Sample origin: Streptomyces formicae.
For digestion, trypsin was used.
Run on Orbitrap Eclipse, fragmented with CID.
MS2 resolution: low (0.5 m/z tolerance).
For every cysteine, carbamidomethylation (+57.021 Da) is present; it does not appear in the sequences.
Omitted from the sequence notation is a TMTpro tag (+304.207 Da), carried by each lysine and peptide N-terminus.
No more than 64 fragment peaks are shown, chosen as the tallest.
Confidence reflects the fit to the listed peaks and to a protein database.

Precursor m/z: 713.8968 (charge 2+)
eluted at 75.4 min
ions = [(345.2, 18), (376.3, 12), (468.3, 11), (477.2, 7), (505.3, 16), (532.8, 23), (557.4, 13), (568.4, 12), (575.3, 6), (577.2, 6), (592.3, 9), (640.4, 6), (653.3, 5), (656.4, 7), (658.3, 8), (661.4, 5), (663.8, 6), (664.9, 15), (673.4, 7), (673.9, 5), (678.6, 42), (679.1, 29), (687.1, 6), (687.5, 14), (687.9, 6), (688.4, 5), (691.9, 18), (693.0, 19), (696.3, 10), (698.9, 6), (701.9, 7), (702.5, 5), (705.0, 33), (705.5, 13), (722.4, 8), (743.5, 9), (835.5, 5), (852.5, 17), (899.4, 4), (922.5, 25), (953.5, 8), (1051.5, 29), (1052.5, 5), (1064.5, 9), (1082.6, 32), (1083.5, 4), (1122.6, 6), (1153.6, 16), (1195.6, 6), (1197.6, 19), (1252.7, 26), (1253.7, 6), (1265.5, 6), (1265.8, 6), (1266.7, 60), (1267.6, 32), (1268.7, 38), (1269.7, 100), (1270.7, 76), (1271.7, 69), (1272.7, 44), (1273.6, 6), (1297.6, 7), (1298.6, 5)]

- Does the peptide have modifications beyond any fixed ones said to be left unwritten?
  No, none to report.

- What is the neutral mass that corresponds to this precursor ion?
  1425.779 Da = 2 × (m/z − 1.00728).

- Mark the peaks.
  - y3, 345.2
- y5, 575.3
- y6, 722.4
- y7, 835.5
- y8, 922.5
- y9, 1051.5
- b1, 376.3
- b2, 505.3
- b3, 592.3
- b5, 852.5
- b6, 953.5
- b7, 1082.6
- b8, 1153.6
- b9, 1252.7
- y5-H2O, 557.4
- b4-H2O, 687.5
- b7-H2O, 1064.5
- a2, 477.2
- prec-H2O++, 705.0
- y9 M+1, 1052.5
- b7 M+1, 1083.5
- b9 M+1, 1253.7

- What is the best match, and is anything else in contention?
  AESLFTEAVR (0.99)

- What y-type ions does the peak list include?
  y3, y5, y6, y7, y8 and y9.